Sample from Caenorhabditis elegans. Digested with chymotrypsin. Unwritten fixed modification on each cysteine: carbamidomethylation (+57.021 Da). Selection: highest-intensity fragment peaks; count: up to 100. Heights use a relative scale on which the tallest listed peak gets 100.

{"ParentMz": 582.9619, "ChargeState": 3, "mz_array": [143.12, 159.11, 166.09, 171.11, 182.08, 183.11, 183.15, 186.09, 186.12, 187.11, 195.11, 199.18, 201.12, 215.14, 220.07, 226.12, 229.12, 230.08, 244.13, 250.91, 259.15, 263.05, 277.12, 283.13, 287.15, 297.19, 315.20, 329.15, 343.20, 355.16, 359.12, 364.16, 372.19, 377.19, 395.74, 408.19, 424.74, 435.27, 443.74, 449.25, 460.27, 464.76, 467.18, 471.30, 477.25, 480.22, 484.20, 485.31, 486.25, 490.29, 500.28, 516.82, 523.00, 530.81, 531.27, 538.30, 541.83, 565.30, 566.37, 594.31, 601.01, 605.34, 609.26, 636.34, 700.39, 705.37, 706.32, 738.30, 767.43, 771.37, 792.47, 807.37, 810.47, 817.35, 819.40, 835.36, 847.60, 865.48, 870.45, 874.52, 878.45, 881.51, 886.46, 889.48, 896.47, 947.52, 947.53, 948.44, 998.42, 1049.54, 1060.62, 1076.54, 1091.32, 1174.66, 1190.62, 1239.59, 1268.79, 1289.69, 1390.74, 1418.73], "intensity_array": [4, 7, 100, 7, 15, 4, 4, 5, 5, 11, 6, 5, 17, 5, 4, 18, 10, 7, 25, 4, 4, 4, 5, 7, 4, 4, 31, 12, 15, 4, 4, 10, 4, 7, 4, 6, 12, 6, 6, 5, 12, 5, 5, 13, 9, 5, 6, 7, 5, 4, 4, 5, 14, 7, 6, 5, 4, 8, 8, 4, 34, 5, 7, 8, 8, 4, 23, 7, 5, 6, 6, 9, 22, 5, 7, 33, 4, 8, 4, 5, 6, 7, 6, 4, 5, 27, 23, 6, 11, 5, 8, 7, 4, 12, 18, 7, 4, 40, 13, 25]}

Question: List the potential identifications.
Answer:
1. VSGVKIPEHINDEYF (prob. 99%)

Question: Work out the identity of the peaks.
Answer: 166.09 (y1), 329.15 (y2), 187.11 (b2), 244.13 (b3), 343.20 (b4), 471.30 (b5), 810.47 (b8), 947.53 (b9), 1060.62 (b10), 530.81 (b10²⁺), 1174.66 (b11), 1289.69 (b12), 1418.73 (b13), 226.12 (b3-H2O), 566.37 (b6-H2O), 792.47 (b8-H2O), 636.34 (b12-H2O²⁺), 159.11 (a2), 315.20 (a4), 1390.74 (a13), 359.12 (int NDE), 364.16 (int PEH), 477.25 (int IPEH), 480.22 (int HIND), 706.32 (int PEHIND)

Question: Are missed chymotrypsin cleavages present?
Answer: Total missed: 1 (after Y14).

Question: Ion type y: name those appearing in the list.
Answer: y1 and y2.